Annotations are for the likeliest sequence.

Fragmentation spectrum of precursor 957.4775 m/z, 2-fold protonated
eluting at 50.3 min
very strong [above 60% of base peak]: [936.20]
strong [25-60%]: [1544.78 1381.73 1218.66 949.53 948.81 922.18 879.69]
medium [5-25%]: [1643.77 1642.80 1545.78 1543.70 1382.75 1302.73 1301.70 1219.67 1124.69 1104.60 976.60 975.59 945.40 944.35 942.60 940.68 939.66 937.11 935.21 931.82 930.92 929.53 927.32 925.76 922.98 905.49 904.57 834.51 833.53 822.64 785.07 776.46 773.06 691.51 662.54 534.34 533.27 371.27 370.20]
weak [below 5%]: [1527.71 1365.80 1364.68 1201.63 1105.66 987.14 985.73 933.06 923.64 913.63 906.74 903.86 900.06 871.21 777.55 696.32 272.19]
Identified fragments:
272.19	y2 +PR
371.27	y3 +V
534.34	y4 +Y
662.54	y5 +K
776.46	y6 +N
833.53	y7 +G
904.57	y8 +A
975.59	y9 +A
1104.60	y10 +E
1218.66	y11 +N
1381.73	y12 +Y
691.51	y12 2+
1544.78	y13 +Y
773.06	y13 2+
822.64	y14 2+ +V
879.69	y15 2+ +N
370.20	b3 +[Carbamyl]-INV
533.27	b4 +Y
696.32	b5 +Y
1543.70	b13
1642.80	b14 +V
1201.63	y11-NH3
1364.68	y12-NH3
1527.71	y13-NH3
948.81	prec-H2O 2+
834.51	y7 isotope
905.49	y8 isotope
976.60	y9 isotope
1105.66	y10 isotope
1219.67	y11 isotope
1382.75	y12 isotope
1545.78	y13 isotope
First choice: [Carbamyl]-INVYYNEAAGNKYVPR
Confidence: 0.90
Also possible: -
Modified residues: carbamylation on the N-terminus
Formula: C86H128N24O26
Monoisotopic mass: 1912.9432 Da
Mass error: -1.4 ppm
Explained intensity: 54%
Bonds covered: 14 of 15
From protein: Tubulin beta-2A chain (Tubb2a, Q7TMM9)
Location: 47-62
Protein's organism: Mus musculus

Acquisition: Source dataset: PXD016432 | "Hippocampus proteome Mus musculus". The sample originates from Mus musculus. The digest was prepared with trypsin. Instrument used: Orbitrap Fusion ETD. Fragmentation used: CID. Fragments were measured at unit resolution, so match them within 0.5 m/z.